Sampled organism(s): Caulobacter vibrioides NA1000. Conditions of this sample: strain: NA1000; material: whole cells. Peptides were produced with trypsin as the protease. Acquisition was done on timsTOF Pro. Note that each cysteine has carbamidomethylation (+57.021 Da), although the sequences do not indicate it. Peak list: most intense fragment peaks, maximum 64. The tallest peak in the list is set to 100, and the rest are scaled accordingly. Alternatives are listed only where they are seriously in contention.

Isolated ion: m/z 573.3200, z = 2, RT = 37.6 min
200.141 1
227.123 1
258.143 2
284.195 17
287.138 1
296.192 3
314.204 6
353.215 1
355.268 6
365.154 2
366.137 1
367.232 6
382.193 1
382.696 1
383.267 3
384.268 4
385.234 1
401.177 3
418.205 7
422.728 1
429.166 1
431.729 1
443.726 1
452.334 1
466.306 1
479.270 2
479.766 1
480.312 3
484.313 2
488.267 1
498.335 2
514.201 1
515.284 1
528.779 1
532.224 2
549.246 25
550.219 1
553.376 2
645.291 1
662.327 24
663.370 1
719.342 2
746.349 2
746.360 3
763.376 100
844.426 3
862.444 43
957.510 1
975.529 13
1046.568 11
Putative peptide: VALVTLMNER (very high)
Chemical formula: C49H88N14O15S
Theoretical neutral mass: 1144.6274 Da
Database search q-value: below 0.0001
From protein: Acyl-CoA dehydrogenase (CCNA_02563, A0A0H3C9E8)
Stretches of unproven order: N8-R10
Annotation:
763.376,y6
862.444,y7
549.246,y4
662.327,y5
284.195,b3
975.529,y8
1046.568,y9
418.205,y3
355.268,a4
401.177,y3-NH3
383.267,b4
844.426,y7-H2O
746.349,y6-NH3
532.224,y4-NH3
484.313,b5
287.138,y2-NH3
488.267,y8++
466.306,b5-H2O
957.510,y8-H2O
431.729,y7++
382.193,y6++